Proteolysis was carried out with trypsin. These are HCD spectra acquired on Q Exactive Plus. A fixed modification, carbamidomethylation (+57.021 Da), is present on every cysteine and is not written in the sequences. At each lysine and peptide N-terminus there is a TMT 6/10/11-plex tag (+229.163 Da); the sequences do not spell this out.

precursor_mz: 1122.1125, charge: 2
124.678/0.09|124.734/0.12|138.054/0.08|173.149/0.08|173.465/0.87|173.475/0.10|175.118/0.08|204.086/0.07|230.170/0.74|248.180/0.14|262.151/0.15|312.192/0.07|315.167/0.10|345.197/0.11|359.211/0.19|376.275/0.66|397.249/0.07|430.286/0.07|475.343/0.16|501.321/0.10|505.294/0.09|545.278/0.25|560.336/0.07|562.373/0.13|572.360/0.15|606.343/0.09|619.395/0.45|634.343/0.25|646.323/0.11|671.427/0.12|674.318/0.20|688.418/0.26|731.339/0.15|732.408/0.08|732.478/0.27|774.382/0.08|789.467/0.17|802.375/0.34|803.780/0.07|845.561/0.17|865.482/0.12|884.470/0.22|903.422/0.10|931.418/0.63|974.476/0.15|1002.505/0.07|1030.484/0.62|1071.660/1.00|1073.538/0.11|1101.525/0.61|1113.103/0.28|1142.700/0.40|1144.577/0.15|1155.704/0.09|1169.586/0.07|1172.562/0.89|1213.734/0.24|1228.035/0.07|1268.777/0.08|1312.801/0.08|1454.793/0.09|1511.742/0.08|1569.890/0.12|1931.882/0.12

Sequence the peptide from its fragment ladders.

With a charge of 2+, the precursor at m/z 1122.1125 amounts to 2242.210 Da as a neutral molecule.

Take water plus a proton (19.018) as the start and read the y series from the C-terminus:
y1 376.275: +357.257 = K(+229.16)
y2 475.343: +99.068 = V
y3 562.373: +87.030 = S
y4 619.395: +57.022 = G
y5 732.478: +113.083 = L/I
y6 845.561: +113.083 = L/I
y8 1071.660: +226.099 = maybe E + P; order not shown
y9 1142.700: +71.040 = A
y10 1213.734: +71.034 = A
y11 1312.801: +99.067 = V
y ion 1569.890: +257.089 = maybe C(+57.02) + P, or E + Q; order not shown
The gap from the last y ion to the whole peptide (MH+) is 673.33, which corresponds to a gap (residues unknown)

b ladder (N-terminus first), start = proton (1.007):
b1 359.211: +358.204 = E with the terminal +229.16
b ion 545.278: +186.067 = maybe W, or A + D, or E + G; order not shown
b ion 674.318: +129.040 = E
b ion 731.339: +57.021 = G
b ion 802.375: +71.036 = A
b ion 931.418: +129.043 = E
b ion 1030.484: +99.066 = V
b ion 1101.525: +71.041 = A
b ion 1172.562: +71.037 = A
b ion 1511.742: +339.180 = a gap (residues unknown)

What the steps support is E[186.067 Da]EGAEVAA[226.099 Da]LLGSVK; they leave the rest open. Any L could be I.

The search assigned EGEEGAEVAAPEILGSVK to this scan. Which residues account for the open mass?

186.067 Da is GE, whose residues add up to 186.064.
226.099 Da is PE, whose residues add up to 226.095.
Peptide mass: 2242.210 Da (calculated).

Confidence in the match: very high
Fragment annotation:
ion	m/z
intact tag	230.170
b1	359.211
y1	376.275
y2	475.343
b3	545.278
y3	562.373
y4	619.395
a4	646.323
b4	674.318
b5	731.339
y5	732.478
a6	774.382
b6	802.375
y6	845.561
a7	903.422
b7	931.418
b8	1030.484
y8	1071.660
b9	1101.525
precursor-H2O²⁺	1113.103
y9	1142.700
b10	1172.562
y10	1213.734
y11	1312.801
b13	1511.742
y14	1569.890